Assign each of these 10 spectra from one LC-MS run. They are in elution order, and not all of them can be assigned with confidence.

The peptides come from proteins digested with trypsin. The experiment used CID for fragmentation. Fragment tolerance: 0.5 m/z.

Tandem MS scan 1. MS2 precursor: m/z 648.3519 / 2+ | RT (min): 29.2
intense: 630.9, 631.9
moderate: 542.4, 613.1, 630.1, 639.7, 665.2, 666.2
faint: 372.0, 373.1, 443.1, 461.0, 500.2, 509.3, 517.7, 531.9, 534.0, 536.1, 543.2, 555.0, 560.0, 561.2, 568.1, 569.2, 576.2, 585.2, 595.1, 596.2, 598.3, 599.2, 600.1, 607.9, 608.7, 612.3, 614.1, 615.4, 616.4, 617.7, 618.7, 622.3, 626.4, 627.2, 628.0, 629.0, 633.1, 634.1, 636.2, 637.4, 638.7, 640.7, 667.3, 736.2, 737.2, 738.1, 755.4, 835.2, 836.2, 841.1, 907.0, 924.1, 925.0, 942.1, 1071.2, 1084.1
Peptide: SSQSAVAPPPNLK (prob. 55%)
Neutral mass: 1294.689 Da
Fragment matches: b4-NH3 (373.1) | b6 (560.0) | b7-H2O (613.1) | y6 (665.2) | y6 isotope (666.2) | y7 (736.2) | y7 isotope (737.2) | y8 (835.2) | y8 isotope (836.2)

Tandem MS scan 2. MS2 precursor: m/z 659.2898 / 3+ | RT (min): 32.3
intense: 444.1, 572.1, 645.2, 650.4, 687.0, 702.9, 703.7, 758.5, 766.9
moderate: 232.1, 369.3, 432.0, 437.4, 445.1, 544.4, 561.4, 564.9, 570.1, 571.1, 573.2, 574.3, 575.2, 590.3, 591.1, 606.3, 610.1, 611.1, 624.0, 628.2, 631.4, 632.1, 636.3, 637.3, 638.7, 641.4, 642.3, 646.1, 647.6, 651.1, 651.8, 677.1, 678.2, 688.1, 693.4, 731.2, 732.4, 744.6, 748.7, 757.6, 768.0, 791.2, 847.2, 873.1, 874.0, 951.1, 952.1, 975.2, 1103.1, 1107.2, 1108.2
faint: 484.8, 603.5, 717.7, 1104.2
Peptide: FGQTSHETTGGWDGAPDGR (prob. 85%)
Theoretical neutral mass: 1974.8456 Da
Neutral mass: 1974.848 Da
Stretches of unproven order: G2-G11, P16-D17, G18-R19
Fragment matches: y2 (232.1) | y4 (444.1) | y4 isotope (445.1) | y6 (572.1) | y6 isotope (573.2) | y18+++ (610.1) | b12-H2O++ (636.3) | b12++ (645.2) | y7 (687.0) | y7 isotope (688.1) | b13++ (702.9) | b14++ (731.2) | b15++ (766.9) | y8 or b17++ (873.1) | b11 (1103.1) | b11 isotope (1104.2)

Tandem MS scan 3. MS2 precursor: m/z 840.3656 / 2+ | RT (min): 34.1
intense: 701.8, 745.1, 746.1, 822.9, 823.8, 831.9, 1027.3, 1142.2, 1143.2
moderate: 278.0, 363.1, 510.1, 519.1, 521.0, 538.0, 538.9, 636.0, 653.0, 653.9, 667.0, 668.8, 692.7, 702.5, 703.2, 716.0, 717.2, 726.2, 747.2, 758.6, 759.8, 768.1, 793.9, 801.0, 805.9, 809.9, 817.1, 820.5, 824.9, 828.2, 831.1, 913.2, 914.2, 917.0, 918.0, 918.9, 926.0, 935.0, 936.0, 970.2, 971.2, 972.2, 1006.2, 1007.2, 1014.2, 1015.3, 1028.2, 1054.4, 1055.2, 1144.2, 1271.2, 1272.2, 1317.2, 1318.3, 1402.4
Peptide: YNMEN(deam)GGPAPEGVTDK (prob. 98%)
Theoretical neutral mass: 1678.7145 Da
Neutral mass: 1678.717 Da
Stretches of unproven order: P8-A9, P10-E11, G12-V13, T14-K16
Fragment matches: b2 (278.0) | y3 (363.1) | a4 (510.1) | y5 (519.1) | b4-NH3 (521.0) | b4 (538.0) | b5-NH3 (636.0) | b5 (653.0) | b5 isotope (653.9) | y14++ (701.8) | y7 (745.1) | y7 isotope (746.1) | y15++ (758.6) | precursor-H2O++ (831.1) | y9 (913.2) | y9 isotope (914.2) | b9-H2O (917.0) | b9-NH3 (918.0) | b9 (935.0) | y10 (970.2) | b10-H2O (1014.2) | y11 (1027.3) | y11 isotope (1028.2) | y12 (1142.2) | y12 isotope (1143.2) | y13 (1271.2) | y13 isotope (1272.2) | b13 (1317.2) | b13 isotope (1318.3) | y14 (1402.4)

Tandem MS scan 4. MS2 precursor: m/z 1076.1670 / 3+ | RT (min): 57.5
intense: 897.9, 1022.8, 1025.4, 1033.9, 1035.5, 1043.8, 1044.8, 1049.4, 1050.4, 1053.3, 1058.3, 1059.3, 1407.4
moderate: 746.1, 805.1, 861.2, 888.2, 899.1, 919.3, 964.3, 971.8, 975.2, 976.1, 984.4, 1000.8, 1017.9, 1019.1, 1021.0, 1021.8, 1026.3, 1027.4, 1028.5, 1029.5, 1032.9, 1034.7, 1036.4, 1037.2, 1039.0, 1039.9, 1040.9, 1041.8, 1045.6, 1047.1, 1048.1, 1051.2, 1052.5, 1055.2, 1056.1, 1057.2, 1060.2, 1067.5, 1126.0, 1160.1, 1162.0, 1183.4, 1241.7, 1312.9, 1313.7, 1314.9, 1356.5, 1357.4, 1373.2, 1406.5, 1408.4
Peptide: NEAVTSPNQDGHINN(deam)YVLVLADDPDSDNAK (prob. 30%) / NEAVTSPNQDGHIN(deam)NYVLVLADDPDSDNAK (prob. 25%) / NEAVTSPN(deam)QDGHINNYVLVLADDPDSDNAK (prob. 10%) / N(deam)EAVTSPNQDGHINNYVLVLADDPDSDNAK (prob. 5%)
Positional isomers that this scan does not fully resolve.
Neutral mass: 3225.479 Da
Fragment matches, assuming the first: y7 (746.1) | y8 (861.2) | y9 (976.1) | b18++ (984.4) | b19++ (1033.9) | y10 (1047.1) | b10 (1056.1) | y19++ (1057.2) | b21++ (1126.0) | y11 (1160.1) | b22++ (1183.4) | y24++ (1312.9) | y25++ (1356.5) | y26++ (1407.4)

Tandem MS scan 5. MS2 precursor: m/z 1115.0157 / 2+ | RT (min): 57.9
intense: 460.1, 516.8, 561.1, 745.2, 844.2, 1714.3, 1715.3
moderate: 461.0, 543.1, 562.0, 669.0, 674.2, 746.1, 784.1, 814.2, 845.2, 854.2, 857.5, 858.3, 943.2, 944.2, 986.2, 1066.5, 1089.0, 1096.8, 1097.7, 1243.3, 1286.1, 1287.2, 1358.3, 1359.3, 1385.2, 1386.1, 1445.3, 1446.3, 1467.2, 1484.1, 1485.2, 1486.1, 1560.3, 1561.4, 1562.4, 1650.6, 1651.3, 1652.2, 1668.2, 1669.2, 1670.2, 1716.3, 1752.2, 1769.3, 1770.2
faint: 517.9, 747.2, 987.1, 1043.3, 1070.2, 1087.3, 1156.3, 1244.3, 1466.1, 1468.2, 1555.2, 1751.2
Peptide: YEDNFDSN(deam)SNVVVAITPTDK (prob. 95%)
Theoretical neutral mass: 2228.0121 Da
Neutral mass: 2228.017 Da
Stretches of unproven order: Y1-F5, N10-V11, P17-K20
Fragment matches: y4 (460.1) | y4 isotope (461.0) | y5-H2O (543.1) | y5 (561.1) | y5 isotope (562.0) | b5 (669.0) | y6 (674.2) | y7 (745.2) | y7 isotope (746.1) | b6 (784.1) | y8 (844.2) | y8 isotope (845.2) | y16++ or b7-NH3 (854.2) | y9 (943.2) | y9 isotope (944.2) | b8 (986.2) | y11 (1156.3) | y12 (1243.3) | y12 isotope (1244.3) | b11 (1286.1) | y13 (1358.3) | y13 isotope (1359.3) | b12 (1385.2) | y14 (1445.3) | y14 isotope (1446.3) | b13-NH3 (1467.2) | b13-NH3 isotope (1468.2) | b15-H2O (1650.6)

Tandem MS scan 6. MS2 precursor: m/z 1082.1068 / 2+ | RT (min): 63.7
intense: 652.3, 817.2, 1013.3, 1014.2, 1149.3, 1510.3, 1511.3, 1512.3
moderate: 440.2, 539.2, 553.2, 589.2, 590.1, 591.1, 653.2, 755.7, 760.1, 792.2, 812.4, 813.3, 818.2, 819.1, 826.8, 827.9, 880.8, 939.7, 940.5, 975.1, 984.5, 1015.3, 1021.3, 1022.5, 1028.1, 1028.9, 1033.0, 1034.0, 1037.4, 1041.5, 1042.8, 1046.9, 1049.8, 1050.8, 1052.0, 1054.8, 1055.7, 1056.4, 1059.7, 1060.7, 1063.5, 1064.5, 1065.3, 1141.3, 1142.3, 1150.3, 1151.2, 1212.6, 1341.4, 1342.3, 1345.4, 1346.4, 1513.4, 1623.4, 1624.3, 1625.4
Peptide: no peptide assigned
Neutral mass: 2162.199 Da

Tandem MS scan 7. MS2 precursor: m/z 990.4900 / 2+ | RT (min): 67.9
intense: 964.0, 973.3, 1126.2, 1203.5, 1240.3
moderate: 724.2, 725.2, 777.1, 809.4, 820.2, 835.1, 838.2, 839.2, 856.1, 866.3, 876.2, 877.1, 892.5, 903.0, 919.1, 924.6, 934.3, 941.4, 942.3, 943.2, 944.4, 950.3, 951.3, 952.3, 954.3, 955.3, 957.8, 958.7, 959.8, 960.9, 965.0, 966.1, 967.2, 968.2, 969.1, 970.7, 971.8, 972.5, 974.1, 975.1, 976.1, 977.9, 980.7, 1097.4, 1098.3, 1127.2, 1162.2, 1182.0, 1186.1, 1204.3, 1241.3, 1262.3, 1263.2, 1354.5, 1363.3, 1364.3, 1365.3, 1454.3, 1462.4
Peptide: TM(ox)LGVVTTDAVVDSDVWR (prob. 30%)
Neutral mass: 1978.965 Da
Fragment matches: y6 (777.1) | y7 (876.2) | y7 isotope (877.1) | b9 (934.3) | y8 (975.1) | y8 isotope (976.1) | b12 (1203.5) | y11 (1262.3) | y11 isotope (1263.2) | y12 (1363.3) | y13 (1462.4)

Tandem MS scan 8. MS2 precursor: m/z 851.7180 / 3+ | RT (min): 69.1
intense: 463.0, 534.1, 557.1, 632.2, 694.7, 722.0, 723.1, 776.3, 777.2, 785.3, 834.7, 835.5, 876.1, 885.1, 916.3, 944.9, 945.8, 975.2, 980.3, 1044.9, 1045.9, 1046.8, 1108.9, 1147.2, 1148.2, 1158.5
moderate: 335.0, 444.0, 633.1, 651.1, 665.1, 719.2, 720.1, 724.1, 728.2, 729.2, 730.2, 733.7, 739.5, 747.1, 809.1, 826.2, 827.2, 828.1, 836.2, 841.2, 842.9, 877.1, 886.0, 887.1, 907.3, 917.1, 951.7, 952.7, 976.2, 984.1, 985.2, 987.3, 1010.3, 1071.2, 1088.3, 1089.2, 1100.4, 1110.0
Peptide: FATFIASSN(deam)GNDETIVYGMAQC(cam)R (prob. 70%) / FATFIASSNGN(deam)DETIVYGMAQC(cam)R (prob. 15%)
Positional isomers that this scan does not fully resolve.
Neutral mass: 2552.132 Da
Fragment matches, assuming the first: y2 (335.0) | y3 (463.0) | y4 (534.1) | b6 (651.1) | y5 (665.1) | y6 (722.0) | y6 isotope (723.1) | b15-H2O++ (776.3) | b15++ (785.3) | b16++ (834.7) | y7 (885.1) | y7 isotope (886.0) | b17-H2O++ (907.3) | b17++ (916.3) | b18++ (944.9) | y17++ (951.7) | y8 (984.1) | y8 isotope (985.2) | y18++ (987.3) | b19++ (1010.3)

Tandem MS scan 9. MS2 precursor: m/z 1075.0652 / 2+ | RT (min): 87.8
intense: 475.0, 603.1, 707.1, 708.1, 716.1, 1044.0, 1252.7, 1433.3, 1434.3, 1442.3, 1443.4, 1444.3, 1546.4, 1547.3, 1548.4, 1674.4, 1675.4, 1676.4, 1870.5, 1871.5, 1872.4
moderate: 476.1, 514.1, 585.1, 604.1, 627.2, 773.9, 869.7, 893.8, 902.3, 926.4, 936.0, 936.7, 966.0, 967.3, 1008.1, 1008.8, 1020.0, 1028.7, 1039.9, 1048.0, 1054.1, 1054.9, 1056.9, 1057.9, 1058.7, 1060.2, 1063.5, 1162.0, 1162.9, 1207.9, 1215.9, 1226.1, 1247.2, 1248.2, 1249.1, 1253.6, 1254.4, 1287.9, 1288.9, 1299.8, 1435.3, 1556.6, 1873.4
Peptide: YGPIYIPSENLSVIQPVPY (prob. 35%)
Neutral mass: 2148.116 Da
Fragment matches: y4 (475.0) | y5-H2O (585.1) | y5 (603.1) | y5 isotope (604.1) | b6 (707.1) | b6 isotope (708.1) | y6 (716.1) | y8 (902.3) | b11 (1247.2) | b13 (1433.3) | b13 isotope (1434.3) | y13 (1442.3) | y13 isotope (1443.4) | b14 (1546.4) | b14 isotope (1547.3)

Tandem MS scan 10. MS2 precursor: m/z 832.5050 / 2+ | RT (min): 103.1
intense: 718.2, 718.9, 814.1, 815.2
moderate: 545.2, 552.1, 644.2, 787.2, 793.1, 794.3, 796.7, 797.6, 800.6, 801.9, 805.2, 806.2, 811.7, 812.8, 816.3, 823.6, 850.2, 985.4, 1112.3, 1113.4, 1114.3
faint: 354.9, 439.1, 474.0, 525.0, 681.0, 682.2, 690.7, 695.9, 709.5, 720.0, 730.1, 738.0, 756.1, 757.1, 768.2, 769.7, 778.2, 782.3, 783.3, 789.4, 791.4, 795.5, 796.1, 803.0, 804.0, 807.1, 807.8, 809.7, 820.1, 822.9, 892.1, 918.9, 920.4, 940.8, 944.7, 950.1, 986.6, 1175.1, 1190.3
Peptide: N(deam)LPLLGQIGLVADLVK (prob. 80%) / NLPLLGQ(deam)IGLVADLVK (prob. 5%)
Positional isomers that this scan does not fully resolve.
Neutral mass: 1662.995 Da
Fragment matches, assuming the first: b4 (439.1) | y4 (474.0) | y5 (545.2) | b5 (552.1) | y6 (644.2) | y14++ (718.2) | y8 (814.1) | precursor-H2O++ (823.6) | b8 (850.2) | y11 (1112.3)